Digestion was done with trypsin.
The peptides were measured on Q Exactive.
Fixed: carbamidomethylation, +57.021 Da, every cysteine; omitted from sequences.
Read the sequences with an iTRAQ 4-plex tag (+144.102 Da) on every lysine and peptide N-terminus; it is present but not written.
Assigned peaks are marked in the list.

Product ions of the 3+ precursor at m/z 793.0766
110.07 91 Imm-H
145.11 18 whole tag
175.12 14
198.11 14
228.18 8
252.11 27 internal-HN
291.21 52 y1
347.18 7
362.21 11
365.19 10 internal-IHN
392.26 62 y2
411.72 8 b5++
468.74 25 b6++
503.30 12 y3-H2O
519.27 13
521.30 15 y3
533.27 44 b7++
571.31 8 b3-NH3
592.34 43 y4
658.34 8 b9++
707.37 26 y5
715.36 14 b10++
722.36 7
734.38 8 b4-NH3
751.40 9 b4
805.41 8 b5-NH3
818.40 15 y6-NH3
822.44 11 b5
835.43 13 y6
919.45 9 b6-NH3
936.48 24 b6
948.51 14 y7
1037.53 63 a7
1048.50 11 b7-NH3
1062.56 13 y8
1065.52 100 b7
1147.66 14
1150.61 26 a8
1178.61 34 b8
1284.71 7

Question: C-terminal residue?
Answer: Lysine, symbol K.

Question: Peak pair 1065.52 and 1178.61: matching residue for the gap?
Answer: The spacing comes out at 113.09. That corresponds to leucine or isoleucine (L/I), residue mass 113.08.

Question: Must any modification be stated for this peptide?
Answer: The answer is no.

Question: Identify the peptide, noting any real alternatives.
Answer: RTWYANEIHNLQDAETK [0.99]

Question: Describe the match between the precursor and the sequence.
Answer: Against the calculated m/z of 793.0761, the error is +0.6 ppm.

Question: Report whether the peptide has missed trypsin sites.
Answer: Yes: after R1 (1 in all).

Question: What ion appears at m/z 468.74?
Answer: For m/z 468.74, the assignment is b6++: the first 6 residues (RTWYAN), charge 2+.